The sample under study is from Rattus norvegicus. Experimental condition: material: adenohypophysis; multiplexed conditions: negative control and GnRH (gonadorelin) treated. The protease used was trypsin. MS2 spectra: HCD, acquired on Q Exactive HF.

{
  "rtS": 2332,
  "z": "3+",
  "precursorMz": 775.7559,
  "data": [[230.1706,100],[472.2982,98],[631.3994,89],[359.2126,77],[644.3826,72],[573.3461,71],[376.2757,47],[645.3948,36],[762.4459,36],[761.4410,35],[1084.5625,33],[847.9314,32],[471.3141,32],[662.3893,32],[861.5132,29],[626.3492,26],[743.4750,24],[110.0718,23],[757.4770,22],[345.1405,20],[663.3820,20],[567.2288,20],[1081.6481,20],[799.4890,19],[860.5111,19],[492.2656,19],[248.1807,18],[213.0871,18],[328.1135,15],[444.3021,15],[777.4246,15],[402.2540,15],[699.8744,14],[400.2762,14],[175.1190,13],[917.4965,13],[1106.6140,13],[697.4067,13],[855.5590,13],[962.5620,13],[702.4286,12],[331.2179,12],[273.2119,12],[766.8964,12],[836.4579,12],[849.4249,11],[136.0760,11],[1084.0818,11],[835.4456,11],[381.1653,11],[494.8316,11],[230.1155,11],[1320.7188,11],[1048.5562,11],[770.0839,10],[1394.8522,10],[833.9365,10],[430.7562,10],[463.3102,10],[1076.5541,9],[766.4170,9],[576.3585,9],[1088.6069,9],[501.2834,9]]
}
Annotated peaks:
| m/z | ion |
|---|---|
| 376.2757 | y1 +K[TMT6plex] |
| 463.3102 | y2 +S |
| 631.3994 | y4 +PA |
| 494.8316 | y5^2 +K[TMT6plex] |
| 917.4965 | y11^2 |
| 492.2656 | b2 +[TMT6plex]-FD |
| 847.9314 | b9^2 |
| 835.4456 | y10-17^2 |
| 770.0839 | prec-17^3 |
| 110.0718 | imm H |
| 230.1706 | cleaved tag |
Proposed sequence: [TMT6plex]-FDFLC[Carbamidomethyl]QC[Carbamidomethyl]HK[TMT6plex]PASK[TMT6plex], probability 90%
Modifications: a TMT 6/10/11-plex tag on the N-terminus, carbamidomethylation on C5, carbamidomethylation on C7, a TMT 6/10/11-plex tag on K9 and a TMT 6/10/11-plex tag on K13
Share of listed intensity explained: 24%
Cleavages seen: 5 of 12
Protein: Obg-like ATPase 1 (Ola1, A0JPJ7)
Protein positions: 71-83
Residues the ladder does not order: F1-D2, F3-H8, P10-A11